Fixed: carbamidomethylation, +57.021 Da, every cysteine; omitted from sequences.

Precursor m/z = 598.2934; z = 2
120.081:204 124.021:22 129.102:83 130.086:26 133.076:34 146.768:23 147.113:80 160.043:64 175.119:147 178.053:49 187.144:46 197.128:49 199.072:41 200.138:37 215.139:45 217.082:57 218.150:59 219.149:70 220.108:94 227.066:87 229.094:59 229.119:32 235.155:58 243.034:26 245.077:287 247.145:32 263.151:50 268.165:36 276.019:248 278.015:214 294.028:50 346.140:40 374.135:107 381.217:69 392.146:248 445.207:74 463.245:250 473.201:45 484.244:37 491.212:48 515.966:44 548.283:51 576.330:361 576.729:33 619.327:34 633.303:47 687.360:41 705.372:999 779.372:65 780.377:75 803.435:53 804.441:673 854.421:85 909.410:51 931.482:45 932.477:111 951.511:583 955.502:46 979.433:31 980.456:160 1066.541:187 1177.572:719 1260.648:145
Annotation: 705.372 y5, 804.441 y6, 951.511 y7, 576.330 y4, 245.077 b2, 463.245 y3, 392.146 b3, 120.081 imm F, 1066.541 y8, 175.119 y1, 374.135 b3-H2O, 227.066 b2-H2O, 219.149 FV-CO internal, 217.082 a2, 491.212 b4, 473.201 b4-H2O, 687.360 y5-H2O, 229.119 VE internal, 247.145 FV internal
Best match: EDFVEICKR
Confidence in the match: 99%
Not ruled out: n/a
Chemical formula: C51H82N14O17S | Precursor error: +1.6 ppm | Source protein: Multiple myeloma tumor-associated protein 2 homolog (Mmtag2, Q99LX5) | Position in protein: 97-105

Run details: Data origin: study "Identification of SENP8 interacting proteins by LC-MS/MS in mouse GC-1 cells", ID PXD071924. The specimen is from Mus musculus. The sample: strain: GC-1 spermatogonial cell line; material: cell lysate; genotype: Flag-SENP8 overexpression; extract: anti-Flag immunoprecipitation, in-gel digest. Digestion: trypsin. Mass spectrometer: Orbitrap Fusion Lumos. Fragment peaks have been charge-reduced to 1+ wherever their charge could be determined.